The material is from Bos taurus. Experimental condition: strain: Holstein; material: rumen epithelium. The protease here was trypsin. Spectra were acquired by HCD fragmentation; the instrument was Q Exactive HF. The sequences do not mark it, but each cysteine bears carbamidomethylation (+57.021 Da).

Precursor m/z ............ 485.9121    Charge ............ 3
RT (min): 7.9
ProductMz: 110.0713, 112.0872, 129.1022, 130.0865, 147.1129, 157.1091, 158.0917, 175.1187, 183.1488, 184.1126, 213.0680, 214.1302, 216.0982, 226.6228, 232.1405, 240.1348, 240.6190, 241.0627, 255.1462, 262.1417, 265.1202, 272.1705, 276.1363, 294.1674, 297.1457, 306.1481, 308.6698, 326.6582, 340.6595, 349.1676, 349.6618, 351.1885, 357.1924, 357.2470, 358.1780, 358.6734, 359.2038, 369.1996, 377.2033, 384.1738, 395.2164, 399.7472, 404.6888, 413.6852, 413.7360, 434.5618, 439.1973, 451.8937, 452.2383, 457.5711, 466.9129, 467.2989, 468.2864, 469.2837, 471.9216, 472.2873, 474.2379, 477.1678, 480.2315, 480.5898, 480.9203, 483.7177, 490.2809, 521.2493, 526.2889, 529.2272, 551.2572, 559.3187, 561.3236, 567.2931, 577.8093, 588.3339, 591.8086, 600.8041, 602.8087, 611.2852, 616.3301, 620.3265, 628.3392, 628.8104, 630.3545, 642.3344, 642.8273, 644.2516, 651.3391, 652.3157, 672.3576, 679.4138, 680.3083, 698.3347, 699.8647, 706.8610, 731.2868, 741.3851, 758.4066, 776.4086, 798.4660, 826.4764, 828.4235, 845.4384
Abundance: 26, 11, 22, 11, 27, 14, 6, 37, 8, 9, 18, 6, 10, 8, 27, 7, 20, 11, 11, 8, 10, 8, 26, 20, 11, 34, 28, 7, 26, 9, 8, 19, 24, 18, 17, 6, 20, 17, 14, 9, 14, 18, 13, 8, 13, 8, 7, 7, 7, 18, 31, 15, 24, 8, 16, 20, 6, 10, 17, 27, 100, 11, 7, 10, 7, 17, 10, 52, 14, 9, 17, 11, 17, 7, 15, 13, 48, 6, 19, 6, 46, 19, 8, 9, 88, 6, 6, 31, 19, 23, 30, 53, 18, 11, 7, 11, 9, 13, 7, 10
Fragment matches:
110.0713  Imm-H
112.0872  Imm-R-NH3
129.1022  y(1)-H2O+
130.0865  y(1)-NH3+
147.1129  y(1)+
214.1302  b(2)+
240.6190  b(4)++
276.1363  b(5)++
340.6595  b(6)++
351.1885  b(3)+
377.2033  y(3)+
384.1738  b(7)++
439.1973  b(8)-H2O++
452.2383  a(4)+
480.2315  b(4)+
483.7177  b(9)++
490.2809  y(4)+
561.3236  y(5)+
652.3157  a(6)+
672.3576  y(6)-NH3+
680.3083  b(6)+
758.4066  y(7)-H2O+
776.4086  y(7)+
Interpretation: GRHEAESQALTEK
Confidence in the match: 99%
Not ruled out: nothing close
PTMs: none; Molecular formula: C59H98N20O23; Precursor error: +2.1 ppm; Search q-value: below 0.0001; From protein: BICD cargo adaptor 2 (BICD2, G3N3P0); Residues: 465-477; Protein's organism: Bos taurus; Stretches of unproven order: G1-R2, T11-E12